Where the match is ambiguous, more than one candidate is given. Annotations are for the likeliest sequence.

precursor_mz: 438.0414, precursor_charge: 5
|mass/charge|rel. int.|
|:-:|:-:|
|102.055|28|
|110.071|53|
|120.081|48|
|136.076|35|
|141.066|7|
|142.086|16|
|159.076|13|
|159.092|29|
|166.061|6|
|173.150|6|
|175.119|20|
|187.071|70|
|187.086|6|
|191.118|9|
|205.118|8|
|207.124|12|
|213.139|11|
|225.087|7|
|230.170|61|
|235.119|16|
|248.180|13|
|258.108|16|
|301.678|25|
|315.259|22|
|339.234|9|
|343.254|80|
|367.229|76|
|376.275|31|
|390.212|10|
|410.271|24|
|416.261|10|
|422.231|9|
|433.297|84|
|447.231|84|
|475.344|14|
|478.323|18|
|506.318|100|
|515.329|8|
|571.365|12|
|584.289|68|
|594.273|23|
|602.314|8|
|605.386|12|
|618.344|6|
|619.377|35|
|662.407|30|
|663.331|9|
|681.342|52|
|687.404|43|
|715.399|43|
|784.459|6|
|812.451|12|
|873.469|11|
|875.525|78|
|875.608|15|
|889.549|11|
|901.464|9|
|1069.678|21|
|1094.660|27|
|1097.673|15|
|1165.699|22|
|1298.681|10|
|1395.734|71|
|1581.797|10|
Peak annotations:
mz,ion
506.318,b2
447.231,y5
343.254,b1
1395.734,y14
584.289,y6
230.170,intact tag
110.071,H immonium
681.342,y7
136.076,Y immonium
662.407,b4
102.055,E immonium
315.259,a1
175.119,y1
478.323,a2
605.386,b3
390.212,y4
1298.681,y13
1581.797,y16
663.331,y7-H2O
602.314,int(PHRGPG)
Best match: (+229.16)-LYVGEPHRGPGLPHGGTGR - 99%
Monoisotopic mass: 2185.1708 Da
Share of listed intensity explained: 45%
Backbone bonds with an ion: 11 of 18
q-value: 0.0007
From protein: Uncharacterized protein C6orf132 (C6orf132, Q5T0Z8)
Species: Homo sapiens

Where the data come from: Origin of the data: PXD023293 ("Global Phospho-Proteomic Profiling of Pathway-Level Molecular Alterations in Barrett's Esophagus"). Material from Homo sapiens was analysed. Experimental condition: material: esophageal biopsy; multiplexed: Barrett's esophagus, paired adjacent normal and non-Barrett's control biopsies. Protease for the digest: trypsin. Note that the instrument was Q Exactive HF-X. Fragments with a clear isotope pattern were recalculated as singly charged ions.